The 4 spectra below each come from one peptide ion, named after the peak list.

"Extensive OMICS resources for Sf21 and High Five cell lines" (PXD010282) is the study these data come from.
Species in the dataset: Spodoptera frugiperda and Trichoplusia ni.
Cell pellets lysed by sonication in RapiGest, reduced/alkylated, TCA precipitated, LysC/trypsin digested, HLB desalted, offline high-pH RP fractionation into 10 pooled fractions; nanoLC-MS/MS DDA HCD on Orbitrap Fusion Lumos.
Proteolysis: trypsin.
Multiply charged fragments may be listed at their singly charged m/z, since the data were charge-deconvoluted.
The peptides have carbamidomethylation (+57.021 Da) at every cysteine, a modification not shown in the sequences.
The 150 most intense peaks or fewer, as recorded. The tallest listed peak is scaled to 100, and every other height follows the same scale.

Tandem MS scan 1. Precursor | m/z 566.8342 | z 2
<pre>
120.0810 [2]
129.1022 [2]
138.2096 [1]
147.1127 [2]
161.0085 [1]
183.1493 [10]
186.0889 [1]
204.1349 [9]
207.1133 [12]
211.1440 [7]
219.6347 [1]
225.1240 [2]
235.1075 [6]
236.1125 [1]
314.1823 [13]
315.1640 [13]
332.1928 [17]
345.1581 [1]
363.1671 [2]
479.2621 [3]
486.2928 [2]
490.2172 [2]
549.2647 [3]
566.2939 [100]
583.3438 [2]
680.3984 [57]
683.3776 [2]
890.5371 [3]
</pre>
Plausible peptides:
1. [Acetyl]-SLPLPPPLEK - 99%
PTMs: acetylation on the N-terminus | Chemical formula: C54H89N11O15
Peak labels:
m/z 147.1127: y1
m/z 486.2928: y4
m/z 583.3438: y5
m/z 680.3984: y6
m/z 890.5371: y8
m/z 129.1022: y1-18
m/z 332.1928: y6-17^2
m/z 225.1240: b2-18
m/z 183.1493: int LP-28
m/z 211.1440: int LP

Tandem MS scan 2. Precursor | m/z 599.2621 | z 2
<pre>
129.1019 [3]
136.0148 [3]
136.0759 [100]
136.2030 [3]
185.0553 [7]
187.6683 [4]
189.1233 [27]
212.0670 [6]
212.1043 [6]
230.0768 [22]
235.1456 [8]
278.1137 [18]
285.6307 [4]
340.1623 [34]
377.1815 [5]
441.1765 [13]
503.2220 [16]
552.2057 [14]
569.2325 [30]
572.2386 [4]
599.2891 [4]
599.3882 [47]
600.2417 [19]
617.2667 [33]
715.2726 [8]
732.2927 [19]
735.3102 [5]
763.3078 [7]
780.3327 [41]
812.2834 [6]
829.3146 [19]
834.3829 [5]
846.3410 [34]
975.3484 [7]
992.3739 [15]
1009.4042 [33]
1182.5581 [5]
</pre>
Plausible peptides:
1. DNPNQYNYVA - 99%
PTMs: none | Chemical formula: C52H72N14O19
Peak labels:
m/z 189.1233: y2
m/z 230.0768: b2
m/z 441.1765: b4
m/z 569.2325: b5
m/z 732.2927: b6
m/z 846.3410: b7
m/z 1009.4042: b8
m/z 212.0670: b2-18
m/z 552.2057: b5-17
m/z 715.2726: b6-17
m/z 829.3146: b7-17
m/z 992.3739: b8-17
m/z 212.1043: int NP
m/z 278.1137: int YN
m/z 340.1623: int PNQ
m/z 377.1815: int NYV
m/z 503.2220: int PNQY
m/z 617.2667: int PNQYN
m/z 780.3327: int PNQYNY
m/z 136.0759: immonium Y

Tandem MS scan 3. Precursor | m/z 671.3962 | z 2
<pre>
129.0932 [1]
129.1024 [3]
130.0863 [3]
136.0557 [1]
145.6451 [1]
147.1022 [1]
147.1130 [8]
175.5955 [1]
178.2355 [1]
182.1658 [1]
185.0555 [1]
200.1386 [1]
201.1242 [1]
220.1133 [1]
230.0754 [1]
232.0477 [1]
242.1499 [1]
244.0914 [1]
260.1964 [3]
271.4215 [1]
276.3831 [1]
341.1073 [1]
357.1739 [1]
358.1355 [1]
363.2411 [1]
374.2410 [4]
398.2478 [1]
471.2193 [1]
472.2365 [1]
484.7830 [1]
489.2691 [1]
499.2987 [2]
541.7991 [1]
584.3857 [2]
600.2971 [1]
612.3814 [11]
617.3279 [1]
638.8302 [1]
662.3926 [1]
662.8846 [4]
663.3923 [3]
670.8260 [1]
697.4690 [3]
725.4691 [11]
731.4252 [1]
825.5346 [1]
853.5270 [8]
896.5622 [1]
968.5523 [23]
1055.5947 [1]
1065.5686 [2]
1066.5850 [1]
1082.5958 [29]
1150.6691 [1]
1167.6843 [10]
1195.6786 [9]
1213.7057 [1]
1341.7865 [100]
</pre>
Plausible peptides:
1. RLQTILQDNIK - 99%
PTMs: none | Chemical formula: C58H104N18O18
Peak labels:
m/z 147.1130: y1
m/z 260.1964: y2
m/z 374.2410: y3
m/z 489.2691: y4
m/z 617.3279: y5
m/z 398.2478: b3
m/z 499.2987: b4
m/z 612.3814: b5
m/z 725.4691: b6
m/z 363.2411: b6^2
m/z 853.5270: b7
m/z 968.5523: b8
m/z 484.7830: b8^2
m/z 1082.5958: b9
m/z 541.7991: b9^2
m/z 1195.6786: b10
m/z 129.1024: y1-18
m/z 130.0863: y1-17
m/z 472.2365: y4-17
m/z 600.2971: y5-17
m/z 1167.6843: y10-18
m/z 1065.5686: b9-17
m/z 584.3857: a5
m/z 697.4690: a6
m/z 825.5346: a7
m/z 662.3926: p-18^2
m/z 662.8846: p-17^2
m/z 1341.7865: p
m/z 230.0754: int DN
m/z 242.1499: int LQ
m/z 244.0914: int QD
m/z 357.1739: int LQD
m/z 358.1355: int QDN
m/z 471.2193: int LQDN
m/z 663.3923: p-17^2+i

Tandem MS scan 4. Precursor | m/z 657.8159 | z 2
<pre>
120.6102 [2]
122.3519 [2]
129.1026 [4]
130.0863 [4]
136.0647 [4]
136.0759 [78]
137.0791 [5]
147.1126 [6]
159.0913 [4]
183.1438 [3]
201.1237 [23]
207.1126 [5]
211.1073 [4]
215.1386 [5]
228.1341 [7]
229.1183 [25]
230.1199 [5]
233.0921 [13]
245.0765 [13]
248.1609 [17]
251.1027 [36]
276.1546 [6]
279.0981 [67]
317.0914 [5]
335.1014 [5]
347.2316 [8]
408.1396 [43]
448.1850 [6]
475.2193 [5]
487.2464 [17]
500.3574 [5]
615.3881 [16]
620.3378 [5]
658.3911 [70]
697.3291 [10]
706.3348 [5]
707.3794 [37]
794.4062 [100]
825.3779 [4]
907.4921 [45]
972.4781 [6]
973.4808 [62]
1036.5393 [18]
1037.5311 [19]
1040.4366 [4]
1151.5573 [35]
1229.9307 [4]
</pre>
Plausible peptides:
1. YDELSSCIVTK - 99%
PTMs: only the fixed ones | Chemical formula: C56H91N13O21S
Peak labels:
m/z 147.1126: y1
m/z 248.1609: y2
m/z 347.2316: y3
m/z 620.3378: y5
m/z 707.3794: y6
m/z 794.4062: y7
m/z 907.4921: y8
m/z 1036.5393: y9
m/z 1151.5573: y10
m/z 279.0981: b2
m/z 408.1396: b3
m/z 129.1026: y1-18
m/z 130.0863: y1-17
m/z 251.1027: a2
m/z 201.1237: int LS
m/z 245.0765: int DE
m/z 317.0914: int SSC-18
m/z 335.1014: int SSC
m/z 448.1850: int LSSC
m/z 136.0759: immonium Y
m/z 137.0791: immonium Y+i